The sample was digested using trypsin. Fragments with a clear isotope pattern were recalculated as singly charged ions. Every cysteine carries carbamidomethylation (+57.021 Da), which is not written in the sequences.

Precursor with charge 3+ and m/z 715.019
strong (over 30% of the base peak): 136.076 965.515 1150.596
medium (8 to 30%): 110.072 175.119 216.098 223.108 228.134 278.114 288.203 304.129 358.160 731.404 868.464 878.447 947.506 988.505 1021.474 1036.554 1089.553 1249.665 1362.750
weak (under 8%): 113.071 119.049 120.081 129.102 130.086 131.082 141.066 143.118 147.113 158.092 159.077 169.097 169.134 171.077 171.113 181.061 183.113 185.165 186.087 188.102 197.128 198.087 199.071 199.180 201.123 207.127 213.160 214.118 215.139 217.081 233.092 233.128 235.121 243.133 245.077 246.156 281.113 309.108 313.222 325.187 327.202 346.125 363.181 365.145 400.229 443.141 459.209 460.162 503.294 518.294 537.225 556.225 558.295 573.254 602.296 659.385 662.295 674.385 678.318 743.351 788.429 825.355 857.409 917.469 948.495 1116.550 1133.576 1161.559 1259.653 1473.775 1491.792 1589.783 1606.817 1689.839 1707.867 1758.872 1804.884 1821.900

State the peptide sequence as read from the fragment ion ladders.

With a charge of 3+, the precursor at m/z 715.019 amounts to 2142.035 Da as a neutral molecule.

The y-ion series, read from the C-terminus, with a start of 19.018 (water plus a proton):
y1 175.119: +156.101 = R
y2 288.203: +113.084 = L/I
y4 518.294: +230.091 = a mass that would fit E + T, or M + V
y 674.385: +156.091 = a mass that would fit R, or G + V
y 731.404: +57.019 = G
y 868.464: +137.060 = H
y 965.515: +97.051 = P
y 1036.554: +71.039 = A
y 1150.596: +114.042 = N
y 1249.665: +99.069 = V
y 1362.750: +113.085 = L/I
y 1491.792: +129.042 = E
y 1606.817: +115.025 = D
y 1707.867: +101.050 = T
y 1821.900: +114.033 = N
Step from the final y ion to the whole peptide (MH+): 321.14 = a gap (residues unknown)

The b series goes from the N-terminus, and its starting value is a proton (1.007):
b2 159.077: +158.070 = a mass that would fit A + S, or G + T
b 537.225: +378.148 = a gap (residues unknown)

Across the two ladders, b 159.077 to the complement of y 1821.900: 163.07 = Y

What the steps support is [158.070 Da]YNTDELVNAPHG[156.091 Da][230.091 Da]LR; they leave the rest open. Leu and Ile weigh the same, so both are written L.

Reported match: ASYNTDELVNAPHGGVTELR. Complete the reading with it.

158.070 Da is AS, whose residues add up to 158.069.
156.091 Da is GV, whose residues add up to 156.090.
230.091 Da is TE, whose residues add up to 230.090.
The whole peptide comes to 2142.034 Da, against 2142.035 measured.

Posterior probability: 0.99
Labelled peaks:
110.072 → H immonium
131.082 → a2
136.076 → Y immonium
141.066 → b2-H2O
158.092 → y1-NH3
159.077 → b2
169.097 → int. AP
175.119 → y1
183.113 → int. VT-H2O
185.165 → int. LV-CO
186.087 → int. NA
188.102 → int. NT-CO
198.087 → int. NT-H2O
199.071 → int. TD-H2O
201.123 → int. VT
207.127 → int. PH-CO
213.160 → int. LV
214.118 → int. VN
215.139 → int. EL-CO
216.098 → int. NT
217.081 → int. TD
235.121 → int. PH
243.133 → int. EL
245.077 → int. DE
278.114 → int. YN
288.203 → y2
304.129 → b3-H2O
327.202 → int. LVN
346.125 → int. TDE
358.160 → int. DEL
363.181 → int. APHG
365.145 → int. SYN
459.209 → int. TDEL
460.162 → int. NTDE
518.294 → y4
537.225 → b5
674.385 → y6
731.404 → y7
868.464 → y8
947.506 → y9-H2O
948.495 → y9-NH3
965.515 → y9
1036.554 → y10
1133.576 → y11-NH3
1150.596 → y11
1249.665 → y12
1362.750 → y13
1473.775 → y14-H2O
1491.792 → y14
1589.783 → y15-NH3
1606.817 → y15
1707.867 → y16
1804.884 → y17-NH3
1821.900 → y17